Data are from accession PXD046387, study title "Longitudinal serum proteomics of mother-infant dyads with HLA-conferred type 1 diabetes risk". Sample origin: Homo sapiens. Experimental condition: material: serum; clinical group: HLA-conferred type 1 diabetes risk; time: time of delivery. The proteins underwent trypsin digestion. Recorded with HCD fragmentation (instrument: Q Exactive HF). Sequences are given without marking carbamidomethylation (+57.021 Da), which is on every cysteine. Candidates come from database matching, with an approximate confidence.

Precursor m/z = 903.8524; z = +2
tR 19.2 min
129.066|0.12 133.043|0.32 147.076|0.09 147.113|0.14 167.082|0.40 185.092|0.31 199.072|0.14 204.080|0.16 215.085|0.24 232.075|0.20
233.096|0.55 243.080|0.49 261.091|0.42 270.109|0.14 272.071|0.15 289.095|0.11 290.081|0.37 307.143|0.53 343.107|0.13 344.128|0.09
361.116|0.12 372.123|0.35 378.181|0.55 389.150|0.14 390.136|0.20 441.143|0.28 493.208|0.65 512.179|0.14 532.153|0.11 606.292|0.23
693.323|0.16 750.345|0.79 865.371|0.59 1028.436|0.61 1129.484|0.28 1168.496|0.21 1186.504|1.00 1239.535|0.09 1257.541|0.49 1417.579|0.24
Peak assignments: y1 +K 147.113; y2 +C 307.143; y3 +A 378.181; y4 +D 493.208; y5 +I 606.292; y6 +S 693.323; y7 +G 750.345; y8 +D 865.371; y9 +Y 1028.436; y10 +T 1129.484; y11 +G 1186.504; y12 +A 1257.541; y13 +C 1417.579; b2 +EM 261.091; b3 +E 390.136; y11-H2O 1168.496; y12-H2O 1239.535; b2-H2O 243.080; b3-H2O 372.123; b4-H2O 532.153; a2 233.096; int AG 129.066; int CA-CO 204.080; int CA 232.075; int EC-H2O 272.071; int CAG 289.095; int EC 290.081; int ECA-H2O 343.107; int ECA 361.116; imm(C(cam)) 133.043
Proposed peptides: {"EMECAGTYDGSIDACK": "near certain"}
Molecular formula: C71H111N19O30S3
Matched intensity: 84%
Bond coverage: 14 of 15
From protein: Complement factor I (CFI, P05156)
Protein positions: 507-522
Order taken from the database: E1-M2